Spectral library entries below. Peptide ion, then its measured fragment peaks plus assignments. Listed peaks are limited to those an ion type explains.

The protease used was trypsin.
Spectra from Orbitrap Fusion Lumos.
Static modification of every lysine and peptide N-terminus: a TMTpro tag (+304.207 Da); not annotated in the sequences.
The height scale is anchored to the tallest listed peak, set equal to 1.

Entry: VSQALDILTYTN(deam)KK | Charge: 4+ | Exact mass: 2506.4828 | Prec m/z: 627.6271
#m/z	RA	Ion
1099.6948	0.03	y_4
1031.6084	0.13	b_7
918.5201	1.00	b_6
853.0054	0.07	y_9^2+
803.4943	0.16	b_5
795.4896	0.07	y_8^2+
738.9489	0.28	y_7^2+
729.9448	0.08	y_7-H2O^2+
690.4100	0.64	b_4
682.4061	0.69	y_6^2+
631.8836	0.40	y_5^2+
619.3726	0.45	b_3
550.3510	0.58	y_4^2+
499.8273	0.35	y_3^2+
491.3165	0.14	b_2
451.3195	0.30	y_1
442.3137	0.39	y_2^2+
404.2819	0.24	b_1
305.2146	0.10	whole tag
300.1547	0.09	int(ALD)
229.1180	0.09	int(LD)
215.1386	0.05	int(LT)
201.1229	0.06	int(LD-CO)
Confidence: 99%

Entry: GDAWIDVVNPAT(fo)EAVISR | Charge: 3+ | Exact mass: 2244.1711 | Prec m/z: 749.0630
#m/z	RA	Ion
1184.6239	0.20	y_11
1085.5511	0.42	y_10
1061.5627	0.15	b_7
971.5135	0.76	y_9
962.4885	1.00	b_6
874.4606	0.17	y_8
847.4615	0.13	b_5
803.4283	0.11	y_7
785.4144	0.09	y_7-H2O
734.3782	0.85	b_4
674.3835	0.06	y_6
548.2999	0.70	b_3
545.3381	0.14	y_5
486.2589	0.08	y_9^2+
477.2646	0.14	b_2
415.1974	0.08	int(WID)
401.1660	0.19	int(AT(fo)EA)
375.2334	0.09	y_3
229.1178	0.15	int(ID)
159.0912	0.14	imm W
Confidence: 90%